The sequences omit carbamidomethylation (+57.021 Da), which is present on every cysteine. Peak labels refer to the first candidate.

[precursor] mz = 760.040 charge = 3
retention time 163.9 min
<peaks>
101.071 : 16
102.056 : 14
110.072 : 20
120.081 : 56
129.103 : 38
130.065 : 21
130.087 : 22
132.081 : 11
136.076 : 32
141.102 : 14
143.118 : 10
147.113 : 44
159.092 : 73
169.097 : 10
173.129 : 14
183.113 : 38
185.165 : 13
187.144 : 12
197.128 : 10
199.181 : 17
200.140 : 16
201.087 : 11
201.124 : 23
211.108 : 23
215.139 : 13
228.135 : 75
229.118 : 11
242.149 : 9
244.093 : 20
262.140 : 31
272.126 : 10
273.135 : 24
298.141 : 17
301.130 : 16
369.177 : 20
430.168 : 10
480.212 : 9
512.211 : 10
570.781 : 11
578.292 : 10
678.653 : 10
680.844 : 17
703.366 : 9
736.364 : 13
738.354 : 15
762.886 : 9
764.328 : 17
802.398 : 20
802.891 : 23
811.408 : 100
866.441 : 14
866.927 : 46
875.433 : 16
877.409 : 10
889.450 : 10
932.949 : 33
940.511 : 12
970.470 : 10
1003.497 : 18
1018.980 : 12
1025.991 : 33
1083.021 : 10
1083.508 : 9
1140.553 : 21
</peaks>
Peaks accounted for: 147.113 -> y1+ +K, 262.140 -> y2+ +D, 889.450 -> y7+, 1003.497 -> y8+ +N, 1140.553 -> y9+ +H, 570.781 -> y9++, 762.886 -> y13++, 811.408 -> y14++ +P, 875.433 -> y15++ +Q, 932.949 -> y16++ +D, 1025.991 -> y17++ +W, 1083.021 -> y18++ +N, 228.135 -> b2+ +IN, 129.103 -> y1-H2O+, 130.087 -> y1-NH3+, 802.398 -> y14-H2O++, 802.891 -> y14-NH3++, 866.441 -> y15-H2O++, 866.927 -> y15-NH3++, 211.108 -> b2-NH3+, 512.211 -> b4-NH3+, 200.140 -> a2+, 141.102 -> int(PA-CO), 169.097 -> int(PA), 201.087 -> int(AE), 244.093 -> int(DQ), 272.126 -> int(AEA), 273.135 -> int(NW-CO), 298.141 -> int(PAE), 301.130 -> int(NW), 369.177 -> int(PAEA), 101.071 -> imm. Q, 102.056 -> imm. E, 110.072 -> imm. H, 159.092 -> imm. W
Suggested sequence: INWDQPAEAIHNWIRGN[Deamidated]DK (confidence 98%)
Chemical formula: C101H148N30O31
Precursor neutral mass: 2277.098 Da
Order not shown by the fragments: A7-I10, W13-N17

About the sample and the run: Sample: Homo sapiens. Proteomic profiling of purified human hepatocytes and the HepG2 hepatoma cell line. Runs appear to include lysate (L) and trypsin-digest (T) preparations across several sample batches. Recorded for this sample: method: Q Exactive, LC-MS/MS. Enzymatic digestion was performed using trypsin. Ions fragmented via HCD.